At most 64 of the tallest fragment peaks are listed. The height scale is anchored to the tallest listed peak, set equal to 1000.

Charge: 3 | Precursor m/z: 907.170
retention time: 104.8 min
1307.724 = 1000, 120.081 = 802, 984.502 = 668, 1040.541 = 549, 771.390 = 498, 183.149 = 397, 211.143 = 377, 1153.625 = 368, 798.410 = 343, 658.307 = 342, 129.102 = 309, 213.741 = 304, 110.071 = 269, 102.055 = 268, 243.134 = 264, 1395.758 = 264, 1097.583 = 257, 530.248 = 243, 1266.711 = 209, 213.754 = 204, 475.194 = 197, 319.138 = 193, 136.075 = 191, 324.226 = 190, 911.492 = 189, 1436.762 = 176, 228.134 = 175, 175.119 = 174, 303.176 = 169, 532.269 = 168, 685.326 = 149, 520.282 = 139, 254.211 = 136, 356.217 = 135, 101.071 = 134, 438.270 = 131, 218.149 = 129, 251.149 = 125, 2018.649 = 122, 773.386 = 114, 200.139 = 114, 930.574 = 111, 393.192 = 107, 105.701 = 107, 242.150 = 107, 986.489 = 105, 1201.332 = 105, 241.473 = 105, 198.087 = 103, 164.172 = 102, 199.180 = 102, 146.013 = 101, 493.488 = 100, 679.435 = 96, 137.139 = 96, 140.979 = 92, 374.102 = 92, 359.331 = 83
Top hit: QPEHPLILELLEPLLNVIQHSMR
Reliability: strong
PTMs: none; Formula: C123H203N33O34S; Intensity explained: 66%; Backbone bonds with an ion: 9 of 22; Protein match: Myb-binding protein 1A (Mybbp1a, Q7TPV4); Protein positions: 838-860; Order not shown by the fragments: Q1-L11, P13-L14, N16-V17, S21-M22
Interpreted peaks: 101.071 a1 | 102.055 immonium E | 110.071 immonium H | 175.119 y1 | 183.149 int(PL-28) | 200.139 int(LN-28) | 211.143 int(PL) | 228.134 int(LN) | 242.150 int(IQ) | 243.134 int(LE) | 324.226 int(PLI) | 356.217 int(ILE) | 393.192 y3 | 438.270 int(PLLN) | 475.194 b4-17 | 520.282 b9-18^2 | 530.248 y4 | 658.307 y5 | 679.435 int(PLILEL) | 685.326 b6-17 | 771.390 y6 | 798.410 b7-17 | 911.492 b8-17 | 984.502 y8 | 1040.541 b9-17 | 1097.583 y9 | 1153.625 b10-17 | 1266.711 b11-17 | 1307.724 y11 | 1395.758 b12-17 | 1436.762 y12

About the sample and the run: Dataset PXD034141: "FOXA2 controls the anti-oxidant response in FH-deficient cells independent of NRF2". This sample is of Mus musculus origin. Proteins were subjected to digestion with trypsin. Precursors were fragmented using HCD; instrument: Q Exactive HF.